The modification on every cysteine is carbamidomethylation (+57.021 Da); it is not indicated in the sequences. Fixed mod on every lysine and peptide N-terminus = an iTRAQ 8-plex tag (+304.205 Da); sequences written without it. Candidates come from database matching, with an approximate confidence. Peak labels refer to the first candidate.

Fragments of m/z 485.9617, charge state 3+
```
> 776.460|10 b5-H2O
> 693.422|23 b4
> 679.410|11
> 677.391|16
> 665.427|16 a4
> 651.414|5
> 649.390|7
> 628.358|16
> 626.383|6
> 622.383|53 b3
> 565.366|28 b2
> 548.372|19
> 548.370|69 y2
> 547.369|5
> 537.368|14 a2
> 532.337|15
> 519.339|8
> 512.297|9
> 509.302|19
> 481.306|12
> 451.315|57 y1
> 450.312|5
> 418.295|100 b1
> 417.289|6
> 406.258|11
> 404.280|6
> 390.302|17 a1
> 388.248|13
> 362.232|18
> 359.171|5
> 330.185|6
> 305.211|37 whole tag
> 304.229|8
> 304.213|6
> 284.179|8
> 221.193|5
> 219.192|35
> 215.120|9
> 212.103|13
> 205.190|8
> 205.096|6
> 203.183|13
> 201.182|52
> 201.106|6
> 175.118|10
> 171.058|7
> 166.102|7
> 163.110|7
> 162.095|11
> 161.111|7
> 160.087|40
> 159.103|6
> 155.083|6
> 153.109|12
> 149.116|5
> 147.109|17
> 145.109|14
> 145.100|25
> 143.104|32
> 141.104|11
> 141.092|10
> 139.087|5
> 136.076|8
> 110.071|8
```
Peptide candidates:
1. LFGATNPK	confident, 99%
Mods: only the fixed ones
Molecular formula: C53[13C]14H110N16[15N]2O17
Calculated mass: 1454.8707 Da
Explained intensity: 40%
Bonds covered: 6 of 7
Species: Mus musculus
Observed mass: 1454.863 Da
Order not shown by the fragments: T5-N6

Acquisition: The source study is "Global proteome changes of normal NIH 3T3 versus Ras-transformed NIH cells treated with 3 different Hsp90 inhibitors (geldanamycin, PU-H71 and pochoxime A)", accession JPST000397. Material from Mus musculus was analysed. Conditions of this sample: material: cultured fibroblast cells; time: 24 h treatment; medium: DMEM with 10% fetal bovine serum; mixed in run: normal NIH-3T3 and Ras-transformed NIH-3T3 cells treated with vehicle (DMSO), geldanamycin, PU-H71 or pochoxime A. The digesting enzyme was trypsin. Note that the instrument was TripleTOF 5600.